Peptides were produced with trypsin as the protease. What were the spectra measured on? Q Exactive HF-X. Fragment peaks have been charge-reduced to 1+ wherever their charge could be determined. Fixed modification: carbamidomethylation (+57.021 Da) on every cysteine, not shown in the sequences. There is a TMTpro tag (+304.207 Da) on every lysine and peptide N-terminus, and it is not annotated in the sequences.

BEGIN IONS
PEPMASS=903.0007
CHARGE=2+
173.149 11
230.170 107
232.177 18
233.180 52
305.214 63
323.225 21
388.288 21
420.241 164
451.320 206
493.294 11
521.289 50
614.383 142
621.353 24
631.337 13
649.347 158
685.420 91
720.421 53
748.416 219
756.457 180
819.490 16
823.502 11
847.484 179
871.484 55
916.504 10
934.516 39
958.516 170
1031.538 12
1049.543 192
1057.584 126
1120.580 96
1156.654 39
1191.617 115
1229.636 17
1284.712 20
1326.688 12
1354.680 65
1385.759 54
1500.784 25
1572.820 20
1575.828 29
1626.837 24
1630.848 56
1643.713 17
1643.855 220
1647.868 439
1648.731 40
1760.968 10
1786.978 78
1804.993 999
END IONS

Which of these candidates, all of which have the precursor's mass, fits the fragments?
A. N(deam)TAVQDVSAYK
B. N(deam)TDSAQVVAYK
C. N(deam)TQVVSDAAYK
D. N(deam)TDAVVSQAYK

Candidate C: N(deam)TQVVSDAAYK. Per candidate, the matched b and y ions number 10 for A, 10 for B, 20 for C and 10 for D.

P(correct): 99%
Peak labels: cleaved tag at 305.214; b1 at 420.241; y1 at 451.320; a2 at 493.294; b2 at 521.289; y2 at 614.383; a3 at 621.353; b3-18 at 631.337; b3 at 649.347; y3 at 685.420; a4 at 720.421; b4 at 748.416; y4 at 756.457; a5 at 819.490; b5 at 847.484; y5 at 871.484; b6-18 at 916.504; b6 at 934.516; y6 at 958.516; b7-18 at 1031.538; b7 at 1049.543; y7 at 1057.584; b8 at 1120.580; y8 at 1156.654; b9 at 1191.617; y9 at 1284.712; a10 at 1326.688; b10 at 1354.680; y10 at 1385.759; parent at 1804.993